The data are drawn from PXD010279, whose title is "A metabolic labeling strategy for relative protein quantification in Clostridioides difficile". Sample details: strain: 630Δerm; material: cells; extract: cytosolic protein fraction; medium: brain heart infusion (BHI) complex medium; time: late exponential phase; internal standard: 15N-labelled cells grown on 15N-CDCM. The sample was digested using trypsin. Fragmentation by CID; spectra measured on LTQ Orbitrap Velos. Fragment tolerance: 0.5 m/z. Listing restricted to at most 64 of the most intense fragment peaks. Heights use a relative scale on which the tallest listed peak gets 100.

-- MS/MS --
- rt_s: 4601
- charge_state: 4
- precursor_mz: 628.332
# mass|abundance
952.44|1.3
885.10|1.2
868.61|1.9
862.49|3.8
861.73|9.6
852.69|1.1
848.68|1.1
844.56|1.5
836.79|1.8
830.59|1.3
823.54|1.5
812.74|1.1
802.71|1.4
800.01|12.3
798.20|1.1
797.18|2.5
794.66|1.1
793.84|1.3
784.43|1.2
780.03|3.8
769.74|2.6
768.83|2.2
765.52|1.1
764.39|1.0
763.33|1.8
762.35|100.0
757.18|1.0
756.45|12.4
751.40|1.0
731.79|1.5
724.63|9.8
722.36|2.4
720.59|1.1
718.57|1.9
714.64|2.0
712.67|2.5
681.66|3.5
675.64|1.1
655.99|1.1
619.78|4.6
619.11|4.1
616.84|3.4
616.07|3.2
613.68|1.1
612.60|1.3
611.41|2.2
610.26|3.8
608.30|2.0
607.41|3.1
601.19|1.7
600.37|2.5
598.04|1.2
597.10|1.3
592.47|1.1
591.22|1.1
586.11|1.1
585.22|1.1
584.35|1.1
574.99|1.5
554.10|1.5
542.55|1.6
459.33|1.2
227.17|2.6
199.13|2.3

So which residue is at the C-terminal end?
K, lysine.

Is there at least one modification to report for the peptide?
None to report.

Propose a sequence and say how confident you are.
1) LLLEELKEDEKSPYTNYQIGK [confident, 99%]

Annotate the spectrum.
199.13: a(2)
227.17: b(2)
681.66: y(17)+++
722.36: y(6)
724.63: y(18)+++
756.45: y(19)-H2O+++ or y(19)-NH3+++
762.35: y(19)+++
800.01: y(20)+++

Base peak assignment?
The ion y(19)+++ accounts for m/z 762.35: the last 19 residues (LEELKEDEKSPYTNYQIGK), charge 3+.

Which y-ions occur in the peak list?
y6, y17, y18, y19 and y20.